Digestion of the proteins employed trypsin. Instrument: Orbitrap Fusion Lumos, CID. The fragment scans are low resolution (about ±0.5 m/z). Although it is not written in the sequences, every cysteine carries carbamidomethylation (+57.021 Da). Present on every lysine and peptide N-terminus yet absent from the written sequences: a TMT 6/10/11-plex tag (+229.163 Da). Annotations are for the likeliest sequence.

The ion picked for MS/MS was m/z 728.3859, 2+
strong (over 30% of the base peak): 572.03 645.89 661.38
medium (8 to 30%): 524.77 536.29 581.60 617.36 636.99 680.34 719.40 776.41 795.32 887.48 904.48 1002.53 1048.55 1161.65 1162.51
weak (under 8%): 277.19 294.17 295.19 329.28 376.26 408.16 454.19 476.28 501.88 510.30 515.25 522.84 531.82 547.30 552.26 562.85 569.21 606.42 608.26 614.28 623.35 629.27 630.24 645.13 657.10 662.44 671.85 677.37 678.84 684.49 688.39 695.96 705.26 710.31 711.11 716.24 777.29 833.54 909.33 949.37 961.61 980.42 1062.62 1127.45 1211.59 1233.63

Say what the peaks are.
295.19: y2, 552.26: y5, 623.35: y6, 680.34: y7, 677.37: b4, 776.41: b5, 833.54: b6, 904.48: b7, 961.61: b8, 1062.62: b9, 1161.65: b10, 277.19: y2-H2O, 376.26: y3-H2O, 887.48: b7-NH3, 719.40: prec-H2O++, 777.29: b5 M+1, 1162.51: b10 M+1

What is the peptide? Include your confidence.
AVNYVGAGTVEF
P(correct): 0.98
Other possibilities: none

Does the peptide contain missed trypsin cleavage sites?
None were missed.

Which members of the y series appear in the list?
y2, y5, y6 and y7.

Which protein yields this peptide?
Methylcrotonoyl-CoA carboxylase subunit alpha, mitochondrial (Mccc1, Q5I0C3), residues 308 to 319.